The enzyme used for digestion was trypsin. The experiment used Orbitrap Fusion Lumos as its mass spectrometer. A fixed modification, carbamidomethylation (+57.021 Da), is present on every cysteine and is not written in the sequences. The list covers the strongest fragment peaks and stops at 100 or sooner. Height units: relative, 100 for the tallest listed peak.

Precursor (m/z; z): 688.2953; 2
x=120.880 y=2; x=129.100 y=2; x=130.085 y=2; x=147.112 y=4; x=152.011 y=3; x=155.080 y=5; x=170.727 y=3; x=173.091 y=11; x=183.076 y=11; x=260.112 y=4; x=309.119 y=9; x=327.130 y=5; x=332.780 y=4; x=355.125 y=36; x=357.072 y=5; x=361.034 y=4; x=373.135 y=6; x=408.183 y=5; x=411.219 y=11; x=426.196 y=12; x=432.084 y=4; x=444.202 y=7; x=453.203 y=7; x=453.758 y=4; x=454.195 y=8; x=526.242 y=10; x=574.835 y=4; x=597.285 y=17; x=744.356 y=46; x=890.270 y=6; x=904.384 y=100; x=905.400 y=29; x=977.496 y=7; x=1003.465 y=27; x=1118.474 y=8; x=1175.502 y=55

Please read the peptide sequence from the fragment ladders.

The precursor is at m/z 688.2953, its charge is 2+, and its neutral mass is 1374.576 Da.

y-ion ladder, read starting at the C-terminus, from H2O plus a proton (19.018):
y1 147.112: +128.094 = K
y3 411.219: +264.107 = a gap that fits T + Y (order open)
y4 526.242: +115.023 = D
y5 597.285: +71.043 = A
y6 744.356: +147.071 = F
y7 904.384: +160.028 = C(+57.02)
y8 1003.465: +99.081 = V
y9 1118.474: +115.009 = D
y10 1175.502: +57.028 = G
Remaining mass between the last y ion and MH+: 200.08 = a gap that fits A + E (order open)

These steps get as far as <gap 200.08>GDVCFAD<gap 264.107>K, leaving the gaps open.

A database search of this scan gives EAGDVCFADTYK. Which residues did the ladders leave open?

- EA: calculated 200.080, observed 200.08
- TY: calculated 264.111, observed 264.107
The whole peptide comes to 1374.576 Da, against 1374.576 measured.

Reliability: 99%
Peaks accounted for:
y_1-18 129.100
y_1-17 130.085
y_1 147.112
a_2 173.091
b_2-18 183.076
b_4-18 355.125
b_4 373.135
y_3 411.219
b_5-18 454.195
y_4 526.242
y_5 597.285
y_6 744.356
y_7 904.384
y_8 1003.465
y_9 1118.474
y_10 1175.502